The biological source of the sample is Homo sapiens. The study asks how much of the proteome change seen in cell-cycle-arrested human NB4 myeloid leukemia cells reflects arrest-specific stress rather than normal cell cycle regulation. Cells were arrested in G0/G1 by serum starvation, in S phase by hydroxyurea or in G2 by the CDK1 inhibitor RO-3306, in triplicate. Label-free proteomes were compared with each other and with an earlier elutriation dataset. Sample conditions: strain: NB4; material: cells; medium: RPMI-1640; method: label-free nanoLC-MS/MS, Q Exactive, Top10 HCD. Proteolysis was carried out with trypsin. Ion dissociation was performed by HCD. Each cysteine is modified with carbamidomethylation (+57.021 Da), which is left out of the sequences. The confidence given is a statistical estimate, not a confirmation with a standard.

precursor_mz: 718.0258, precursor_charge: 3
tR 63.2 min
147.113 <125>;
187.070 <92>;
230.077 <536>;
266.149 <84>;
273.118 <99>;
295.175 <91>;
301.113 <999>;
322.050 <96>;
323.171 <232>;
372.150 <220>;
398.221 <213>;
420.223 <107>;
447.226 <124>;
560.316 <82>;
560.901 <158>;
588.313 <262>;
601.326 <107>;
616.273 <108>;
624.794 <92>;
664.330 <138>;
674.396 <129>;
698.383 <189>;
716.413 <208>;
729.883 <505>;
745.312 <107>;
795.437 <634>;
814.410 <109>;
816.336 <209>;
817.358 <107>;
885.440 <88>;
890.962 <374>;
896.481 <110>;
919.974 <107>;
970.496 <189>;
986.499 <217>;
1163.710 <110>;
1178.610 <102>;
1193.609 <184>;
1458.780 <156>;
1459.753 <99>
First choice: (carb)-GEAAPGPAPPAPEATPPPASAAGK (confidence 90%)
Molecular formula: C94H146N26O32; Mass error: -1.9 ppm; Protein: Ribosome biogenesis protein SLX9 homolog (SLX9, Q9NSI2); Neutral mass: 2151.056 Da
Ion assignments: y1 (147.113), b2 (230.077), internal-PAP (266.149), a3 (273.118), b3 (301.113), internal-APGP (323.171), b4 (372.150), y9²⁺ (398.221), internal-PGPAP (420.223), y7 (601.326), y8 (698.383), y16²⁺ (729.883), y9 (795.437), y20²⁺ (890.962), y10 (896.481), y13 (1193.609)